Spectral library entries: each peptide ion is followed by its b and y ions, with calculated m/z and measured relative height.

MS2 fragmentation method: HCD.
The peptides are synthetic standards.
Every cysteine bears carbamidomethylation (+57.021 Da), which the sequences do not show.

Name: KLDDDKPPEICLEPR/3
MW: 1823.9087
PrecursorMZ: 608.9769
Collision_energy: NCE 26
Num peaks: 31
175.119 3 y1+
242.186 8 b2+
272.172 100 y2+
337.668 3 y5++
357.213 7 b3+
394.210 2 y6++
401.214 5 y3+
406.711 9 b7++
472.240 11 b4+
507.258 8 y8++
514.298 8 y4+
519.759 19 b9++
555.784 77 y9++
576.301 35 b10++
587.267 17 b5+
619.832 15 y10++
656.316 7 b11++
674.329 25 y5+
677.345 21 y11++
712.858 6 b12++
715.362 23 b6+
734.859 16 y12++
777.379 55 b13++
787.413 19 y6+
792.372 77 y13++
848.914 71 y14++
916.456 6 y7+
1013.508 18 y8+
1038.510 3 b9+
1110.561 33 y9+
1151.594 3 b10+

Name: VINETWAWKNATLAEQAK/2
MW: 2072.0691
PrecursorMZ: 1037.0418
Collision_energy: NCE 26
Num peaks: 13
218.150 24 y2+
346.208 26 y3+
475.251 21 y4+
546.288 85 y5+
659.372 20 y6+
809.423 26 y14++
930.966 59 y16++
945.500 100 y9+
963.989 27 b17++
1000.489 28 b8+
1073.595 83 y10+
1259.674 81 y11+
1330.711 70 y12+

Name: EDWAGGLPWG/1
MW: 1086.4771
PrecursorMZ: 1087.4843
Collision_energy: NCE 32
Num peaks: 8
262.119 30 y2+
359.171 100 y3+
431.156 9 b3+
472.255 4 y4+
502.193 4 b4+
559.215 2 b5+
616.236 17 b6+
729.320 9 b7+

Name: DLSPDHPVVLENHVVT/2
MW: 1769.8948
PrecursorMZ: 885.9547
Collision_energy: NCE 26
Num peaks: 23
110.071 13 immonium H
219.134 1 y2+
229.118 2 b2+
316.150 3 b3+
455.261 3 y4+
569.304 2 y5+
622.343 4 y11++
665.289 13 b6+
698.347 2 y6+
727.357 100 b13++
728.383 15 y13++
771.899 7 y14++
776.891 97 b14++
811.431 3 y7+
826.426 82 b15++
828.441 9 y15++
861.410 4 b8+
960.479 5 b9+
1073.563 4 b10+
1106.620 10 y10+
1202.605 5 b11+
1316.648 15 b12+
1453.707 2 b13+

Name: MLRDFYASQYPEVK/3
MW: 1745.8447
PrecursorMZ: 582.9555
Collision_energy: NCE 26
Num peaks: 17
147.113 15 y1+
246.181 27 y2+
318.174 13 y5++
413.699 6 b6++
425.719 13 y7++
449.218 5 b7++
472.277 91 y4+
492.734 13 b8++
635.340 100 y5+
663.328 30 b5+
763.398 36 y6+
826.392 74 b6+
850.430 82 y7+
897.429 59 b7+
921.468 32 y8+
984.461 7 b8+
1112.519 20 b9+

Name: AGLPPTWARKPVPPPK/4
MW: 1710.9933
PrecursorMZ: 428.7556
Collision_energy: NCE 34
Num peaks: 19
129.066 12 b2+
147.113 22 y1+
171.113 16 y3++
219.639 10 y4++
242.150 11 b3+
244.166 41 y2+
339.203 4 b4+
341.218 70 y3+
426.256 2 y11+++
438.271 100 y4+
458.607 26 y12+++
490.958 64 y13+++
495.316 5 y9++
537.303 2 b6+
588.356 16 y10++
634.392 3 y6+
638.880 24 y11++
687.406 81 y12++
735.933 19 y13++

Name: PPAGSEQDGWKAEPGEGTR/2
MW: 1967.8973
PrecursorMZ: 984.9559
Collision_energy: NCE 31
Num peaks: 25
175.119 9 y1+
195.113 2 b2+
266.150 7 b3+
323.171 2 b4+
333.188 18 y3+
410.203 6 b5+
462.231 2 y4+
539.246 10 b6+
616.305 100 y6+
667.305 9 b7+
745.348 14 y7+
782.332 72 b8+
816.385 24 y8+
852.385 8 y16++
887.903 17 y17++
936.430 97 y18++
944.480 18 y9+
1025.432 4 b10+
1130.559 4 y10+
1153.527 11 b11+
1187.580 60 y11+
1224.564 3 b12+
1302.607 4 y12+
1353.607 31 b13+
1430.666 3 y13+